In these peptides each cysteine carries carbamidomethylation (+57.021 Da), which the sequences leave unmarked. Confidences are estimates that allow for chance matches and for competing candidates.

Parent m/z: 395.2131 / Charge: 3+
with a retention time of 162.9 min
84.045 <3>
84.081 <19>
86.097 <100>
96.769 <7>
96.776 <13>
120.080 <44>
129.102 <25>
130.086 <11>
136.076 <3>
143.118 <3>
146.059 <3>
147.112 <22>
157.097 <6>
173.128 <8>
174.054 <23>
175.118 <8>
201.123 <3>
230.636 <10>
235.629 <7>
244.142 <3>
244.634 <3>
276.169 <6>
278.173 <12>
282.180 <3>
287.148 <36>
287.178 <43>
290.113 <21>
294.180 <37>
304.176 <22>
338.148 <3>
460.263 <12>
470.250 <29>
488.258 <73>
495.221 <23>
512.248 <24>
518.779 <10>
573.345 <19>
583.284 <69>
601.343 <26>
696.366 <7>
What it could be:
1. FRPSLAW[Dioxidation]FK (prob. 0.90)
Modified residues: dioxidation on W7
Chemical formula: C58H82N14O13
Calculated monoisotopic mass: 1182.6186 Da
Matched intensity: 82%
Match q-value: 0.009
Precursor neutral mass: 1182.617 Da
Interpreted peaks: 147.112 (y1+), 294.180 (y2+), 512.248 (y3+), 583.284 (y4+), 696.366 (y5+), 518.779 (y8++), 304.176 (b2+), 488.258 (b4+), 244.634 (b4++), 601.343 (b5+), 129.102 (y1-H2O+), 130.086 (y1-NH3+), 276.169 (y2-H2O+), 495.221 (y3-NH3+), 287.148 (b2-NH3+), 470.250 (b4-H2O+), 235.629 (b4-H2O++), 460.263 (a4+), 573.345 (a5+), 173.128 (internal SL-CO), 201.123 (internal SL), 290.113 (internal AW[Dioxidation]), 84.081 (imm(K-NH3)), 86.097 (imm(L/I)), 120.080 (imm(F))

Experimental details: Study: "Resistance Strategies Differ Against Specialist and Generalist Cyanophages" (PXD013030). Sample conditions: organism: Synechococcus; treatment: cyanophage infection. Digestion was done with trypsin. Setup: Q Exactive, HCD.